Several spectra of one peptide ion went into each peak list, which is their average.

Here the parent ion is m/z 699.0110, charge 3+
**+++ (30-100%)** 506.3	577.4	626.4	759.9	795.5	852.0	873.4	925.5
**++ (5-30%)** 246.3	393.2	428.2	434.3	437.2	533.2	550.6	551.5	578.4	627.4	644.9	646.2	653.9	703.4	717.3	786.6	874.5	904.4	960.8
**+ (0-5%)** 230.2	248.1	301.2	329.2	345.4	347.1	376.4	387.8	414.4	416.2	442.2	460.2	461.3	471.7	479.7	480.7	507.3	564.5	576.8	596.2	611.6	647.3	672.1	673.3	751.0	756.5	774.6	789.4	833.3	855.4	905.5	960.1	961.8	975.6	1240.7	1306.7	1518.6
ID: (+229.16)-AC(+57.02)PDTVSC(+57.02)ADVLALM(+15.99)AR [secure]
Formula: C83[13C]4H148N23[15N]O29S3
Monoisotopic mass: 2094.0111 Da
Explained intensity: 73%
Annotation:
b13 2+	795.5
b6	873.4
b12 2+	759.9
y4	506.3
b14 2+	852.0
y5	577.4
b15 2+	925.5
y3	393.2
b16 2+	960.8
b6 13C	874.5
y5 13C	578.4
y8	904.4
b10 2+	653.9
y2	246.3
b10-H2O 2+	644.9
y4 13C	507.3
y7	789.4
b4	673.3
b12-H2O 2+	751.0
y9	975.6
b10	1306.7
b5	774.6
y8 13C	905.5
b5-H2O	756.5
b6-H2O	855.4
b1	301.2
b12	1518.6

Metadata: The sample material stems from Zea mays. Fragmentation was done with CID. MS2 resolution: low (0.5 m/z tolerance).